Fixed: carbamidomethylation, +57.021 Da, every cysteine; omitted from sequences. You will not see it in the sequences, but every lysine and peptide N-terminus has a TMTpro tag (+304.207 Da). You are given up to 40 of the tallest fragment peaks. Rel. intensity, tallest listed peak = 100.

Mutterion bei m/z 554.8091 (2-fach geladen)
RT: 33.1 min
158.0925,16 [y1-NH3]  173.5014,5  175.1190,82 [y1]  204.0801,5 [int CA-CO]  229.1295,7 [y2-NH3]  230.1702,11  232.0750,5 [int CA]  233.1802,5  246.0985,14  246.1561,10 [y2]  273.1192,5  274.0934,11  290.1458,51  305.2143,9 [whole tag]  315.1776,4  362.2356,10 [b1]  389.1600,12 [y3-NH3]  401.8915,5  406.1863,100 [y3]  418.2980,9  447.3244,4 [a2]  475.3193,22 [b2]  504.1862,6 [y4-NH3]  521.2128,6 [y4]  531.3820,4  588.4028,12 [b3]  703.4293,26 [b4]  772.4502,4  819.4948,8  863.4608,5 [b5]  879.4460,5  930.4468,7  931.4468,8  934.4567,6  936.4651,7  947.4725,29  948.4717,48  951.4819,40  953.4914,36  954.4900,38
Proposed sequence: GLLDCAR (very high, 99%)
Modified residues: only the fixed ones
Precursor mass error: +0.5 ppm
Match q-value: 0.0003
Neutral mass: 1107.604 Da
Order not fixed by the main ion series: none

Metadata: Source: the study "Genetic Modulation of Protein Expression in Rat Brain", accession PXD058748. In terms of species, the sample is from Rattus norvegicus. The sample: material: whole brain. The proteins underwent trypsin digestion. MS instrument: Orbitrap Fusion | fragmentation: HCD.